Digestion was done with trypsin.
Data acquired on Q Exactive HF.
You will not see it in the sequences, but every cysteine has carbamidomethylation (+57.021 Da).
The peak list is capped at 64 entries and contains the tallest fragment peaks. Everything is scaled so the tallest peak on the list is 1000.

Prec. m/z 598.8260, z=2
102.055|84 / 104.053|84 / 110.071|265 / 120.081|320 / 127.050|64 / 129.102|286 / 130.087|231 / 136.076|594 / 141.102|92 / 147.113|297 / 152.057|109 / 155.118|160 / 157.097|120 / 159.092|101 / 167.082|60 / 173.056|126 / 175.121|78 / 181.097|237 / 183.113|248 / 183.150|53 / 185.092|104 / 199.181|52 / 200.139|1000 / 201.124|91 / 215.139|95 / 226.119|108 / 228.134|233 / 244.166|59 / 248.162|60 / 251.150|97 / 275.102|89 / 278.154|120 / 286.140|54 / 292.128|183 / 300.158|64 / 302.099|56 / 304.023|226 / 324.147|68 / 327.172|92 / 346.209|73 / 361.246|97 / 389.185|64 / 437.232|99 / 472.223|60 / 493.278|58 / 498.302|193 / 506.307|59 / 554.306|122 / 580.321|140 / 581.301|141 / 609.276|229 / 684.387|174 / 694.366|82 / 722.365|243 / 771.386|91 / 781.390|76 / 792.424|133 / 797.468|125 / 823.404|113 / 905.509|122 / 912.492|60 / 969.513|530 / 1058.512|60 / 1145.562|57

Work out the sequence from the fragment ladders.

With a charge of 2+, the precursor at m/z 598.8260 amounts to 1195.637 Da as a neutral molecule.

Beginning at water plus a proton (19.018), read the y ions from the C-terminus:
y1 147.113: +128.095 = K
y2 248.162: +101.049 = T
y3 361.246: +113.084 = L/I
y4 498.302: +137.056 = H
y5 684.387: +186.085 = W
y6 797.468: +113.081 = L/I
y7 912.492: +115.024 = D
y8 969.513: +57.021 = G
Step from the last y ion to MH+: 227.13 = a mass that would fit A + R, or L/I + N, or Q + V

So far the sequence reads {227.13}GDLWHLTK, with masses in place of the unread parts. Leu and Ile weigh the same, so both are written L.

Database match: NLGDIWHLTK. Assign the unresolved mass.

NL accounts for the 227.13 gap (calc. 227.127).
The whole peptide comes to 1195.635 Da, against 1195.637 measured.

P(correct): 0.99
Annotation:
110.07,Imm-H
129.10,y1-H2O
130.09,y1-NH3
147.11,y1
159.09,Imm-W
200.14,a2
228.13,b2
248.16,y2
286.14,int LGD
361.25,y3
437.23,int IWH
472.22,int GDIW
498.30,y4
684.39,y5
797.47,y6
912.49,y7
969.51,y8